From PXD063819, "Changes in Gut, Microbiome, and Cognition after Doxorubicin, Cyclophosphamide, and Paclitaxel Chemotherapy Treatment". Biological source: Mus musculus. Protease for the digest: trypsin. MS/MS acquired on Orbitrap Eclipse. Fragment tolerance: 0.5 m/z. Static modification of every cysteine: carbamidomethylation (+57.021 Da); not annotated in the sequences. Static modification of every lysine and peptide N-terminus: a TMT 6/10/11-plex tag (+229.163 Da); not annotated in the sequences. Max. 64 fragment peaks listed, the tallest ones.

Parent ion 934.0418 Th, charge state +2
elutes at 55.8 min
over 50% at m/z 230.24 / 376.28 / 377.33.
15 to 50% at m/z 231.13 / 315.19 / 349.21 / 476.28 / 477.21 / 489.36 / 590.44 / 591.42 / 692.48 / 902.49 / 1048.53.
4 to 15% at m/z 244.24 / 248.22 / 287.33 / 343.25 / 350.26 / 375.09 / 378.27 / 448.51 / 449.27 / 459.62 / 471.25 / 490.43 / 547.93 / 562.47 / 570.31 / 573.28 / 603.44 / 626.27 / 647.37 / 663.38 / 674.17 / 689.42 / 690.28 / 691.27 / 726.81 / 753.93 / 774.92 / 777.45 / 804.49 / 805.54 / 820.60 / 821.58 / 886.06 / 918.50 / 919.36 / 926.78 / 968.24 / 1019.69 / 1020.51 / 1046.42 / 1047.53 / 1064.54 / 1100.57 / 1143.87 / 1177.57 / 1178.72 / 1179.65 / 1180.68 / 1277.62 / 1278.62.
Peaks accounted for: 376.28 (y1) | 489.36 (y2) | 590.44 (y3) | 689.42 (y4) | 820.60 (y5) | 377.33 (b1) | 476.28 (b2) | 804.49 (b5) | 918.50 (b6) | 1047.53 (b7) | 573.28 (b3-NH3) | 349.21 (a1) | 562.47 (a3) | 663.38 (a4) | 378.27 (b1 13C)
Peptide candidates:
  FVNTLNEMVTIK, almost certain
Chemical formula: C79[13C]8H145N17[15N]2O23S; Theoretical neutral mass: 1866.0691 Da; Matched intensity: 35%; Bond coverage: 9 of 11; Neutral mass: 1866.069 Da; Order taken from the database: N3-L5